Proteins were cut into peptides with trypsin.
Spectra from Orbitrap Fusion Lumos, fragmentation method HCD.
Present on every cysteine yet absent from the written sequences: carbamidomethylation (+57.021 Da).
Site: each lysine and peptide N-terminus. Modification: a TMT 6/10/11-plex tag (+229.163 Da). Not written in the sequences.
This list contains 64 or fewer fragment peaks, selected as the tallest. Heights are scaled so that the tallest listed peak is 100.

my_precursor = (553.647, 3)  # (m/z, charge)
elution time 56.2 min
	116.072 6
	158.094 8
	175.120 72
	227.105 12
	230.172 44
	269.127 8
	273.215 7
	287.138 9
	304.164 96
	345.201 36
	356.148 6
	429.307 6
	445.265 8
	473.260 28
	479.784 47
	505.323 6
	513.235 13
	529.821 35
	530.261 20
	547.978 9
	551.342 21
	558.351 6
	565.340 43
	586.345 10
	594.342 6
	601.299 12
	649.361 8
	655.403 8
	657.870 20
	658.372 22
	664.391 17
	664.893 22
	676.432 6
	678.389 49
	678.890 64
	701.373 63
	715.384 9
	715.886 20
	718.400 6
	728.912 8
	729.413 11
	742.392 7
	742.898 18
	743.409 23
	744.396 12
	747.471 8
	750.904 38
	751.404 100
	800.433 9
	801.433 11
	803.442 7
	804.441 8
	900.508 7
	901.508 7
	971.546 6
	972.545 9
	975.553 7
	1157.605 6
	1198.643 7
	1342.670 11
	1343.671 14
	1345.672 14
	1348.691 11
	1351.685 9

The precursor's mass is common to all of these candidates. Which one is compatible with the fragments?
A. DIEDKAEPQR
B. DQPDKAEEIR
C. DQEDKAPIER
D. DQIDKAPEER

D.

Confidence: 99%
Peak identities: 304.164 y2, 175.120 y1, 678.890 b8++ isotope, 701.373 b4, 678.389 b8++, 479.784 y6++, 230.172 whole tag, 565.340 b6++, 345.201 b1, 529.821 b5++, 473.260 b2, 658.372 y9++ isotope, 530.261 y4, 657.870 y9++, 513.235 y4-NH3, 601.299 y5, 227.105 internal PE, 586.345 b3, 287.138 y2-NH3, 158.094 y1-NH3, 649.361 y9-NH3++, 655.403 internal KAPE, 445.265 a2, 356.148 internal PEE, 558.351 a3, 429.307 internal KA